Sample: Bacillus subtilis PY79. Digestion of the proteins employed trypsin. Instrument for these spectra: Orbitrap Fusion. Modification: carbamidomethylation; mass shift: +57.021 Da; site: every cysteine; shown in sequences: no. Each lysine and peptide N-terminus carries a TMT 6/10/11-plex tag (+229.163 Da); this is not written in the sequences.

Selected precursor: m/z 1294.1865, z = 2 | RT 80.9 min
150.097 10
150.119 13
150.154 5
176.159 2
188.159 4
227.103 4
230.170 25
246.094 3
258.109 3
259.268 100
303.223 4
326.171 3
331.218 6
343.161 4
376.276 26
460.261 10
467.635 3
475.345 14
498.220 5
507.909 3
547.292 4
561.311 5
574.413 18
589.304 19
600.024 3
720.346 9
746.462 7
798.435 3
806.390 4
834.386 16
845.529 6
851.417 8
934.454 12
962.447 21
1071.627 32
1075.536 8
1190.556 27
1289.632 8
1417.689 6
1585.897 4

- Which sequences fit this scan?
  TEEMNQIDVQVPEVGDVVK
Confidence: very strong, 99%
Also possible: none close

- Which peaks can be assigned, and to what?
  227.103 (int. PE), 230.170 (tag ion), 303.223 (a1), 326.171 (int. VPE), 331.218 (b1), 343.161 (int. DVQ), 376.276 (y1), 460.261 (b2), 475.345 (y2), 498.220 (int. PEVGD), 561.311 (a3), 574.413 (y3), 589.304 (b3), 720.346 (b4), 746.462 (y5), 806.390 (a5), 834.386 (b5), 845.529 (y6), 934.454 (a6), 962.447 (b6), 1071.627 (y8), 1075.536 (b7), 1190.556 (b8), 1289.632 (b9), 1417.689 (b10)

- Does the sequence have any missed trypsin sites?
  No missed sites.

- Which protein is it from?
  Small ribosomal subunit protein bS1 homolog (ypfD, P38494), residues 2 to 20.